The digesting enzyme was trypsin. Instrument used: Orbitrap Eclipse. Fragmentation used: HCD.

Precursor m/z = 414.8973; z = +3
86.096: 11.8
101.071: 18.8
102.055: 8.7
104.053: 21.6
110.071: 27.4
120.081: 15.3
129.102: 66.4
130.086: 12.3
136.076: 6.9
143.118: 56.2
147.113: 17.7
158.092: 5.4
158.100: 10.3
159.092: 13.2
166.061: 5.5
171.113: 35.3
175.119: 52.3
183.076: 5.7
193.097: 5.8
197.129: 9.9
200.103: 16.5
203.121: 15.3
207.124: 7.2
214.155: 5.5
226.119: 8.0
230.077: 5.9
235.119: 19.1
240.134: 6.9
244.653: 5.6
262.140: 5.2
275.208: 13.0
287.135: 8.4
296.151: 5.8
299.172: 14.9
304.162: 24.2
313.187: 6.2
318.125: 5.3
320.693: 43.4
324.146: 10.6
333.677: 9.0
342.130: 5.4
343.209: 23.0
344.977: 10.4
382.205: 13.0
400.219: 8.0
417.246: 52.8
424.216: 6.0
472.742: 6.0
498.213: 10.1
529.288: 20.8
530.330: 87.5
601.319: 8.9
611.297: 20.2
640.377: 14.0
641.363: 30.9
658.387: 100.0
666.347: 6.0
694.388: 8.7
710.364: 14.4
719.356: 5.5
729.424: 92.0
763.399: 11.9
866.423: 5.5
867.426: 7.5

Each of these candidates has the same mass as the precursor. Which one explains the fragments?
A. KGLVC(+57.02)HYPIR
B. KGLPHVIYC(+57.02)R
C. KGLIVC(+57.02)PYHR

B, that is, KGLPHVIYC(+57.02)R. How many b and y ions does each candidate match? 3 for A, 7 for B and 3 for C.

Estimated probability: 99%
Ion assignments:
y1	175.119
y3	498.213
y4	611.297
y5	710.364
y6++	424.216
y7++	472.742
y8++	529.288
y1-NH3	158.092
y2-NH3	318.125
imm. L/I	86.096
imm. H	110.071
imm. Y	136.076